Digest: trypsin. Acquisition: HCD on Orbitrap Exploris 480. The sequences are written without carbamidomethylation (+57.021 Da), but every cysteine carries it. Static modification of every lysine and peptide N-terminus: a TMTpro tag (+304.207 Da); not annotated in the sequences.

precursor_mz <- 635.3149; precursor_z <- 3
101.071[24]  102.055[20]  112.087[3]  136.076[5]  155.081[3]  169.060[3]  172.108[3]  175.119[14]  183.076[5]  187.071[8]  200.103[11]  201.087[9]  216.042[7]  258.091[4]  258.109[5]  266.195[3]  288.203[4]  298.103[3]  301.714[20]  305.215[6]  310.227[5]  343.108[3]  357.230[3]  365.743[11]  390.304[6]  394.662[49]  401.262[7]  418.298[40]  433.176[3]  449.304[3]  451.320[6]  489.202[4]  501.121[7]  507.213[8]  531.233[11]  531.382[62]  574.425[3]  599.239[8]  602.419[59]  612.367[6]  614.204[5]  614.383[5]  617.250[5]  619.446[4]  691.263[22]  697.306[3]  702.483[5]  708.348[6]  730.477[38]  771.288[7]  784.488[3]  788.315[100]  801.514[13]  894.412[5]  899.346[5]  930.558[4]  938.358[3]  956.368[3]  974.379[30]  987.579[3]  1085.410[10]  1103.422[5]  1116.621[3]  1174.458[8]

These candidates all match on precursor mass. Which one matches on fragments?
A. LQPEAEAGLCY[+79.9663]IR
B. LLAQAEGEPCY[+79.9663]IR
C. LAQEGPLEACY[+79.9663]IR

Option B, LLAQAEGEPCY[+79.9663]IR. The b and y ions that match come to 5 for A, 17 for B and 5 for C.

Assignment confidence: almost certain
Assignments:
ion	m/z
Q immonium	101.07
E immonium	102.06
R-NH3 immonium	112.09
Y immonium	136.08
int(EG-H2O)	169.06
int(AQ-CO)	172.11
y1+	175.12
int(AE-H2O)	183.08
int(EG)	187.07
int(AQ)	200.10
int(AE)	201.09
Y(ph) immonium	216.04
int(PC)	258.09
int(AEG)	258.11
y2+	288.20
intact tag	305.22
a1+	390.30
y5++	394.66
b1+	418.30
int(PCY[+79.9663])	501.12
y3+	531.23
b2+	531.38
a3+	574.43
b3+	602.42
int(PCY[+79.9663]I)	614.20
y4+	691.26
a4+	702.48
b4+	730.48
y5-NH3+	771.29
b5-NH3+	784.49
y5+	788.32
b5+	801.51
y6-H2O+	899.35
b6+	930.56
y7-H2O+	956.37
y7+	974.38
b7+	987.58
y8-H2O+	1085.41
y8+	1103.42
b8+	1116.62
y9+	1174.46